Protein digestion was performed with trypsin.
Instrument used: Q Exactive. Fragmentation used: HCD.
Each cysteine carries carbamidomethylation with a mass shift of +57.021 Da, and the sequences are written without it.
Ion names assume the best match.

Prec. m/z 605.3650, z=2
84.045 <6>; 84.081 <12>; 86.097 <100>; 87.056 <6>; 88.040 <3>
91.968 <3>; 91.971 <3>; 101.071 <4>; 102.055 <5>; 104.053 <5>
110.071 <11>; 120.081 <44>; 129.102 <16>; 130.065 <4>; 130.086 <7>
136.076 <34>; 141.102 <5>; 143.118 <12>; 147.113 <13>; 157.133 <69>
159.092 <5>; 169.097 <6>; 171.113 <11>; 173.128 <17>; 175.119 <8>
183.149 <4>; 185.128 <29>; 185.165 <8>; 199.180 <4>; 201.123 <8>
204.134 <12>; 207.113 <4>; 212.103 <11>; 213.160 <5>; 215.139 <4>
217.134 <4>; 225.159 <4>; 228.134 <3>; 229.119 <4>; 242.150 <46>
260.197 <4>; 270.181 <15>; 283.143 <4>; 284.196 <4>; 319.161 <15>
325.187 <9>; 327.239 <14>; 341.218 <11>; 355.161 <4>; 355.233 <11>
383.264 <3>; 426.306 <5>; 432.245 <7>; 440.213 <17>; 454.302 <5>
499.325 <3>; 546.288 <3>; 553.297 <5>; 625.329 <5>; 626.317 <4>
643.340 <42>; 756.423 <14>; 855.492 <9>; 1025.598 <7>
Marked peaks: 147.113 (y1+ +K), 204.134 (y2+ +G), 319.161 (y3+ +N(deam)), 432.245 (y4+ +L), 546.288 (y5+ +N), 643.340 (y6+ +P), 756.423 (y7+ +L), 855.492 (y8+ +V), 1025.598 (y10+ +GL), 185.128 (b2+ +AI), 242.150 (b3+ +G), 355.233 (b4+ +L), 454.302 (b5+ +V), 129.102 (y1-H2O+), 130.086 (y1-NH3+), 626.317 (y6-NH3+), 157.133 (a2+), 327.239 (a4+), 426.306 (a5+), 143.118 (internal-IG-CO), 171.113 (internal-IG), 185.165 (internal-LV-CO), 201.123 (internal-LN(deam)-CO), 212.103 (internal-PN), 213.160 (internal-LV), 228.134 (internal-NL), 229.119 (internal-LN(deam)), 270.181 (internal-GLV), 284.196 (internal-IGL), 325.187 (internal-LPN), 383.264 (internal-IGLV), 440.213 (internal-PNLN(deam)), 84.081 (immonium K-NH3), 86.097 (immonium L/I), 87.056 (immonium N)
Proposed peptide: AIGLVLPNLN(deam)GK, 99%
Mods: deamidation on N10; Calculated monoisotopic mass: 1208.7129 Da; Precursor error: +2.1 ppm; Intensity explained: 71%; Backbone bonds with an ion: 10 of 11; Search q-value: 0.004; Order not shown by the fragments: A1-I2